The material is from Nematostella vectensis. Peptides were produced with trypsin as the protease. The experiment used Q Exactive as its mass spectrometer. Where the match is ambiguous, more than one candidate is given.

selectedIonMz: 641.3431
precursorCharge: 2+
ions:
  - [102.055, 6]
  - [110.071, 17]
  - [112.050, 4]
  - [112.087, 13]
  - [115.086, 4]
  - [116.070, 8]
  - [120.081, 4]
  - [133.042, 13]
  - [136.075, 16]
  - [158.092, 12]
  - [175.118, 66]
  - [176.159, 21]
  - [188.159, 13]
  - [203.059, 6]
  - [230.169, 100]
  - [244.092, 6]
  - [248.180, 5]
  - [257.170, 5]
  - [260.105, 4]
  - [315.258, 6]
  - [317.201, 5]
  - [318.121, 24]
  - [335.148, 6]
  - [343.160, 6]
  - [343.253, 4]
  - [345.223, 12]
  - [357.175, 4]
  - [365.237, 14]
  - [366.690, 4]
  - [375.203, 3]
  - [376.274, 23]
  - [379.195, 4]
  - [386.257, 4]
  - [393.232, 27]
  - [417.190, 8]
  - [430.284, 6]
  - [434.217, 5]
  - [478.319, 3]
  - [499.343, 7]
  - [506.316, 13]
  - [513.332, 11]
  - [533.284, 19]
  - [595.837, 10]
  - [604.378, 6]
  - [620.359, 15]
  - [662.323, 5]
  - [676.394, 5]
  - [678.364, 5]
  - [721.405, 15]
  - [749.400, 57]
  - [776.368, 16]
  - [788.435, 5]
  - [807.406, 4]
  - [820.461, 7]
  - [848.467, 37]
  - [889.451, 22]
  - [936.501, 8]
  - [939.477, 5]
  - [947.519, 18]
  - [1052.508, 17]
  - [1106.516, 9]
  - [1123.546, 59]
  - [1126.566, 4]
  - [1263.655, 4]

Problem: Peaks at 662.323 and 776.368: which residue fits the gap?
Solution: The step is 114.045; asparagine (N) has residue mass 114.043 and matches it.

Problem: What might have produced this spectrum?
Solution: {"[TMT6plex]-YINEVVC[Carbamidomethyl]R": 0.99}

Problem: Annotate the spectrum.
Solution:
imm. E 102.055
imm. R-NH3 112.087
imm. C(cam) 133.042
imm. Y 136.075
y_1-NH3 158.092
y_1 175.118
tag ion 230.169
internal NE 244.092
internal VC[Carbamidomethyl] 260.105
y_2-NH3 318.121
y_2 335.148
internal NEV 343.160
internal INE 357.175
a_1 365.237
b_1 393.232
y_3-NH3 417.190
y_3 434.217
a_2 478.319
b_2 506.316
y_4 533.284
b_3 620.359
y_5 662.323
a_4 721.405
b_4 749.400
y_6 776.368
b_5 848.467
y_7 889.451